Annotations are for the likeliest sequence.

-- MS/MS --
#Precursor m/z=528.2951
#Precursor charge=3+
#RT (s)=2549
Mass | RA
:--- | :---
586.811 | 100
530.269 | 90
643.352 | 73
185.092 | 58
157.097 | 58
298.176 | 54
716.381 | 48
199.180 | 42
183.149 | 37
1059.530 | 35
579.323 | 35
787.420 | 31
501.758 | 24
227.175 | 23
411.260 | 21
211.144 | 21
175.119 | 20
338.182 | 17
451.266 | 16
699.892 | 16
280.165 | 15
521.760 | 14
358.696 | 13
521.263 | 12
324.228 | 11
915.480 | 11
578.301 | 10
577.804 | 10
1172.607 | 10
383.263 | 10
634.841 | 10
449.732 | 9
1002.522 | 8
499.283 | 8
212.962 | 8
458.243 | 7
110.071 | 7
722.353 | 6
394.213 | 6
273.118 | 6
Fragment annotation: 110.071 is Imm-H; 157.097 is a2; 175.119 is y1; 183.149 is internal PI-CO; 185.092 is b2; 199.180 is internal IL-CO; 211.144 is internal PI; 227.175 is internal IL; 273.118 is internal GSQ; 280.165 is b3-H2O; 298.176 is b3; 324.228 is internal PIL; 338.182 is y2; 358.696 is y5++; 383.263 is a4; 394.213 is y6++; 411.260 is b4; 449.732 is y7-NH3++; 451.266 is y3; 458.243 is y7++; 499.283 is y13+++; 501.758 is y8++; 521.263 is y9-H2O++; 521.760 is y9-NH3++; 530.269 is y9++; 577.804 is y10-H2O++; 578.301 is y10-NH3++; 579.323 is y4; 586.811 is y10++; 634.841 is y11-NH3++; 643.352 is y11++; 699.892 is y12++; 716.381 is y5; 787.420 is y6; 915.480 is y7; 1059.530 is y9; 1172.607 is y10
First choice: SPILLGSQAHQIYR
How sure: very high
Mods: none | Molecular formula: C71H115N21O20 | Protein: 3-hydroxyisobutyrate dehydrogenase, mitochondrial (HIBADH, Q2HJD7) | Observed mass: 1581.863 Da

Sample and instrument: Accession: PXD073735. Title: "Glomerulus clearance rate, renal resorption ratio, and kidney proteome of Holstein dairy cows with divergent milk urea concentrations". Sample origin: Bos taurus. Digestion protease: trypsin. Instrument: Q Exactive HF.